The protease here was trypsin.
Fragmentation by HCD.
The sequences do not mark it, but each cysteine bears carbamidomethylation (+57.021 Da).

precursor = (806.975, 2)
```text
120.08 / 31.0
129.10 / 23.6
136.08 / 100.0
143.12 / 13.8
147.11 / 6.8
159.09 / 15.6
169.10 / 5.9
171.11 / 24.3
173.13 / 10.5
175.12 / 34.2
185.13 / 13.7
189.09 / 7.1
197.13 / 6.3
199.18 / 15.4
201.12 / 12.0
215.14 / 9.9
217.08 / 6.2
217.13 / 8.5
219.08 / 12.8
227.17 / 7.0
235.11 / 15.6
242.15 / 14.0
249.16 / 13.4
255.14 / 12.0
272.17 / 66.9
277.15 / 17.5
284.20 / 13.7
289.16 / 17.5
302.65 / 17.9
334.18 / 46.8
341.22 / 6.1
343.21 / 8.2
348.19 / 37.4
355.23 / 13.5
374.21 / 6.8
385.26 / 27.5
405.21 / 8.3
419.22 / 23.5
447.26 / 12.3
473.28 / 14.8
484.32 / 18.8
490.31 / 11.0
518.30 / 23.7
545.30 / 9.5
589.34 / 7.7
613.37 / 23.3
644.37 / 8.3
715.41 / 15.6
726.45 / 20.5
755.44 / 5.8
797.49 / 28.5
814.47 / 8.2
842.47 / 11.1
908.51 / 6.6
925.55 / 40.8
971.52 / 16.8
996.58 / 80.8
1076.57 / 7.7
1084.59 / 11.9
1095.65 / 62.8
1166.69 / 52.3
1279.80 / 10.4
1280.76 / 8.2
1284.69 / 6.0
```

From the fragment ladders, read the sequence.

Precursor m/z = 806.975, charge = 2+, neutral mass = 1611.935 Da.

Reading from the C-terminal end, the y series starts at water plus a proton (19.018):
y1 175.12: +156.10 = R
y2 272.17: +97.05 = P
y3 385.26: +113.09 = L/I
y4 484.32: +99.06 = V
y5 613.37: +129.05 = E
y6 726.45: +113.08 = L/I
y7 797.49: +71.04 = A
y8 925.55: +128.06 = Q
y9 996.58: +71.03 = A
y10 1095.65: +99.07 = V
y11 1166.69: +71.04 = A
Gap between the last y ion and the whole peptide (MH+): 446.25 = a stretch of undetermined residues

Reading from the N-terminal end, the b series starts at a proton (1.007):
b2 171.11: +170.10 = a gap that fits A + V, or G + L/I (order open)
b3 334.18: +163.07 = Y
b4 447.26: +113.08 = L/I
b5 518.30: +71.04 = A

Putting the steps together: [gap 170.10]YLAVAQALEVLPR. This is not a full sequence. Mass does not tell L from I, so L stands for either.

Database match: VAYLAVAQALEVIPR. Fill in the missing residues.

170.10 Da is VA, whose residues add up to 170.106.
Total: 1611.935 Da calculated, 1611.935 Da from the precursor.

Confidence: secure
Assigned peaks: immonium Y at 136.08, y9 at 996.58, y2 at 272.17, y10 at 1095.65, y11 at 1166.69, b3 at 334.18, y8 at 925.55, internal AYL at 348.19, y1 at 175.12, y7 at 797.49, y3 at 385.26, b2 at 171.11, b5 at 518.30, y5 at 613.37, y6 at 726.45, y4 at 484.32, internal YL at 277.15, internal AY at 235.11, internal AVA at 242.15, a2 at 143.12, internal LA at 185.13, internal LAV at 284.20, internal LAVA at 355.23, internal YL-CO at 249.16, b4 at 447.26, y2-NH3 at 255.14, y8-NH3 at 908.51